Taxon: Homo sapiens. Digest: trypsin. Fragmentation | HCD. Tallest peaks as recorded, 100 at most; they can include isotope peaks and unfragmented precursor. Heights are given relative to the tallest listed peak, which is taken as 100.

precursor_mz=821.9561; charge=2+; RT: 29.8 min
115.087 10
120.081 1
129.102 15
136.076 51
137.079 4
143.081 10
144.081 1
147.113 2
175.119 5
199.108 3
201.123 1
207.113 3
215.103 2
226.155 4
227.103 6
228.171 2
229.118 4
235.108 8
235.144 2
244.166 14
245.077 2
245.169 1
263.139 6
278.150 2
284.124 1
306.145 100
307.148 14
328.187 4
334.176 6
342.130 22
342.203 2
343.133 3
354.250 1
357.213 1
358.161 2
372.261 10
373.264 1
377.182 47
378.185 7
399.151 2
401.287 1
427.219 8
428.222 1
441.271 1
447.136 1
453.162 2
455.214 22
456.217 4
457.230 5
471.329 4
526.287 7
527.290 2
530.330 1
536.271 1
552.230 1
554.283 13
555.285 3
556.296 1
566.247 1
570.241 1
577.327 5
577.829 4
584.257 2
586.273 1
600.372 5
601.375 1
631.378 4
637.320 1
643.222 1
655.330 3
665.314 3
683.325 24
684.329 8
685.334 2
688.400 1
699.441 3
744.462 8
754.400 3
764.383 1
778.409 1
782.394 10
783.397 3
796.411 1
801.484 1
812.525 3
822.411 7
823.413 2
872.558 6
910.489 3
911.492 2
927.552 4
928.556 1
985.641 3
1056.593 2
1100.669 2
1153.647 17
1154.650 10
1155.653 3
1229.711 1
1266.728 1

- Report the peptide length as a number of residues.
  It has 14 residues.

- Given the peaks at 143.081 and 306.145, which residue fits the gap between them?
  The two peaks differ by 163.064; this matches tyrosine (Y), residue mass 163.063.

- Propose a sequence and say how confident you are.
  [Carbamyl]-VYALPEDLVEVKPK, probability 99%

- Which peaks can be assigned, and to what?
  * 115.087 = a1
* 129.102 = y1-H2O
* 136.076 = imm Y
* 137.079 = imm Y iso1
* 143.081 = b1
* 147.113 = y1
* 199.108 = int PE-CO
* 201.123 = int DL-CO
* 207.113 = int YA-CO
* 226.155 = y2-H2O
* 227.103 = int PE
* 228.171 = int VK
* 229.118 = int DL
* 235.108 = int YA
* 244.166 = y2
* 245.077 = int ED
* 245.169 = y2 iso1
* 278.150 = a2
* 306.145 = b2
* 307.148 = b2 iso1
* 328.187 = int DLV
* 342.130 = int PED
* 342.203 = int LVE
* 343.133 = int PED iso1
* 354.250 = y3-H2O
* 357.213 = int EVK
* 358.161 = int EDL
* 372.261 = y3
* 373.264 = y3 iso1
* 377.182 = b3
* 378.185 = b3 iso1
* 441.271 = int LVEV
* 455.214 = int LPED
* 456.217 = int LPED iso1
* 457.230 = int EDLV
* 471.329 = y4
* 554.283 = int PEDLV
* 555.285 = int PEDLV iso1
* 577.327 = y10^2+
* 577.829 = y10^2+ iso1
* 600.372 = y5
* 601.375 = y5 iso1
* 683.325 = int PEDLVE
* 684.329 = int PEDLVE iso1
* 685.334 = int PEDLVE iso2
* 699.441 = y6
* 812.525 = y7
* 927.552 = y8
* 928.556 = y8 iso1
* 1056.593 = y9
* 1153.647 = y10
* 1154.650 = y10 iso1
* 1155.653 = y10 iso2
* 1266.728 = y11

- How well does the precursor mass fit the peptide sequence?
  That is an error of -0.1 ppm, since the calculated m/z is 821.9562.